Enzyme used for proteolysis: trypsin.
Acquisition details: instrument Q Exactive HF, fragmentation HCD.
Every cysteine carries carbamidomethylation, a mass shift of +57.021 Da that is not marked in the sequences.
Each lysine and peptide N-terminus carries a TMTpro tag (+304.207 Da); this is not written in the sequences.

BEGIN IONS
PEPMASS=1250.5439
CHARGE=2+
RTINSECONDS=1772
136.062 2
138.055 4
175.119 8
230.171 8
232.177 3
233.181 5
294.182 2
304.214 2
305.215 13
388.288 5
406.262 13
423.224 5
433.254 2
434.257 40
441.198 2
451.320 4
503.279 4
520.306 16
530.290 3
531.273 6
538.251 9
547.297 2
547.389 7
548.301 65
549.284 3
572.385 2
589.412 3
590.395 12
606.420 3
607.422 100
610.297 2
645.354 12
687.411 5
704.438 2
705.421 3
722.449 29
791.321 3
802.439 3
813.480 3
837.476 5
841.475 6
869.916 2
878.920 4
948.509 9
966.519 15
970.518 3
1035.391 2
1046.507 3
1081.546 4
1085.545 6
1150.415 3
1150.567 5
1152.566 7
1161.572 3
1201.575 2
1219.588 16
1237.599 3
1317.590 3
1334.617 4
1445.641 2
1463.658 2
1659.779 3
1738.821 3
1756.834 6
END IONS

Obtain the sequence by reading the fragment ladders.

Precursor (2+) at m/z 1250.5439: neutral mass 2499.073 Da.

The y series is read from the C-terminus and starts from water plus a proton (19.018):
y1 175.119: +156.101 = R
y2 607.422: +432.303 = K(+304.21)
y3 722.449: +115.027 = D
y4 837.476: +115.027 = D
y5 966.519: +129.043 = E
y6 1081.546: +115.027 = D
From the last y ion up to MH+: 1418.53 = a gap, not read here

The b series goes from the N-terminus, and its starting value is a proton (1.007):
b1 434.257: +433.250 = E with the terminal +304.21
b2 548.301: +114.044 = N
b3 645.354: +97.053 = P
b5 841.475: +196.121 = a gap that could be P + V
b6 970.518: +129.043 = E
b7 1085.545: +115.027 = D

Across the two ladders, b 1085.545 to the complement of y 1081.546: 334.00 = a gap, not read here

These singly charged ions give only part of the sequence: ENP(196.121 Da)ED(334.00 Da)DEDDKR.

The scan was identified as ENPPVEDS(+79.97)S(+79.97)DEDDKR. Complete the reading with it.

PV accounts for the 196.121 gap (calc. 196.121).
S(+79.97)S(+79.97) accounts for the 334.00 gap (calc. 333.997).
Its calculated mass is 2499.070 Da, and the precursor gives 2499.073.

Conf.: 0.99
Fragment ions:
| m/z | ion |
|---|---|
| 607.422 | y2 |
| 548.301 | b2 |
| 434.257 | b1 |
| 722.449 | y3 |
| 520.306 | a2 |
| 966.519 | y5 |
| 305.215 | intact tag |
| 406.262 | a1 |
| 590.395 | y2-NH3 |
| 645.354 | b3 |
| 948.509 | y5-H2O |
| 538.251 | internal-PPVED |
| 175.119 | y1 |
| 1085.545 | b7 |
| 531.273 | b2-NH3 |
| 841.475 | b5 |
| 1150.567 | y7-H3PO4 |
| 837.476 | y4 |
| 423.224 | internal-PPVE |
| 1081.546 | y6 |
| 530.290 | b2-H2O |
| 813.480 | a5 |
| 705.421 | y3-NH3 |
| 970.518 | b6 |
| 589.412 | y2-H2O |
| 704.438 | y3-H2O |
| 441.198 | internal-PVED |
| 294.182 | internal-PPV |